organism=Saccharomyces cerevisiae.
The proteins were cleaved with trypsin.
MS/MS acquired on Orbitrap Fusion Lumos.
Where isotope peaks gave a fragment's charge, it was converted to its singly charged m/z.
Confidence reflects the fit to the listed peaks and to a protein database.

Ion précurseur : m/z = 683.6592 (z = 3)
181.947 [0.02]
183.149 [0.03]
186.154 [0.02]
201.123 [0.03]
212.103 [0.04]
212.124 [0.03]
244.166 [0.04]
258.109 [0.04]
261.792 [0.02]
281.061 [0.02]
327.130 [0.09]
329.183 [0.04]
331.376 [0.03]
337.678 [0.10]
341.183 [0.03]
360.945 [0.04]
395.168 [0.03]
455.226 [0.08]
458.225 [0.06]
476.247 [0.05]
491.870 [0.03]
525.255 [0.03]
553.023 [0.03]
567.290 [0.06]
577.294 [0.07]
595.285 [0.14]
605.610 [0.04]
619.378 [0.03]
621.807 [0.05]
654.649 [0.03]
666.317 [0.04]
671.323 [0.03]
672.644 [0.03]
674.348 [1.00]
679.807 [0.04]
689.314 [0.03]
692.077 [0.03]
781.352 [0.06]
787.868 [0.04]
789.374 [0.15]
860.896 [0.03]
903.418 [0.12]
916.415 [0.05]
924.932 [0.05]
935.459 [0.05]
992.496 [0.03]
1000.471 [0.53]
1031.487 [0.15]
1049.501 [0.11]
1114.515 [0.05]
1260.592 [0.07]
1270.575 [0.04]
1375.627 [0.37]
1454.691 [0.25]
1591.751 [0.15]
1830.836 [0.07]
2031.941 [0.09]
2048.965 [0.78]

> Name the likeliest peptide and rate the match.
SIQEHPDKNPNDPTATER
ID confidence: 0.99

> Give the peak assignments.
201.123 (b2), 212.103 (internal NP), 258.109 (internal QE), 327.130 (internal PND), 329.183 (b3), 337.678 (y6 2+), 341.183 (internal PDK), 395.168 (internal QEH), 455.226 (internal PDKN), 458.225 (b4), 476.247 (y4), 525.255 (b9 2+), 567.290 (a5), 577.294 (y5), 595.285 (b5), 621.807 (y11 2+), 654.649 (y17 3+), 666.317 (internal PDKNPN), 674.348 (y6), 679.807 (b12-NH3 2+), 787.868 (y14-NH3 2+), 789.374 (y7), 860.896 (y15 2+), 903.418 (y8), 916.415 (y16-NH3 2+), 924.932 (y16 2+), 935.459 (b8), 1000.471 (y9), 1031.487 (b9-H2O), 1049.501 (b9), 1114.515 (y10), 1260.592 (b11), 1375.627 (b12), 1454.691 (y13), 1591.751 (y14), 1830.836 (y16-H2O), 2048.965 (prec)